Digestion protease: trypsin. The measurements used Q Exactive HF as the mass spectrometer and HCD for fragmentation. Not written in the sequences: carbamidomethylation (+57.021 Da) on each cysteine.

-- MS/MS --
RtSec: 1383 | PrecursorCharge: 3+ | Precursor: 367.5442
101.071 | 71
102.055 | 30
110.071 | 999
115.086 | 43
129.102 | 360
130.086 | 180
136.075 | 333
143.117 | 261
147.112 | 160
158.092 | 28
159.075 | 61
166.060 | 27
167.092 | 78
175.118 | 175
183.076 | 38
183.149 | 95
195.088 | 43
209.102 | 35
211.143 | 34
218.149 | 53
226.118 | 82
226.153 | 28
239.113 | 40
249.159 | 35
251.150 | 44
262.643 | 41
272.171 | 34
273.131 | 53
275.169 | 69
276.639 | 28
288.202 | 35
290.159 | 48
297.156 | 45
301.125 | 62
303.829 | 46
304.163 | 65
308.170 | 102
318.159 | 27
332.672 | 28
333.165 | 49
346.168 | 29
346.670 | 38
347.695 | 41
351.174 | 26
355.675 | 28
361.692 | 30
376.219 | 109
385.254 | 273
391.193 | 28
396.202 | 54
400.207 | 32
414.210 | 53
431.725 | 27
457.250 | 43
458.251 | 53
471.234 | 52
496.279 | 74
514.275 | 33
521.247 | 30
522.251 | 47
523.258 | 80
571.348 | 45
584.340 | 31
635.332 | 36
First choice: YKPQAQPLR (60%)
Precursor neutral mass: 1099.611 Da
Fragment assignments:
101.071	Imm-Q
136.075	Imm-Y
158.092	y1-NH3
175.118	y1
288.202	y2
385.254	y3
496.279	y4-NH3
584.340	y5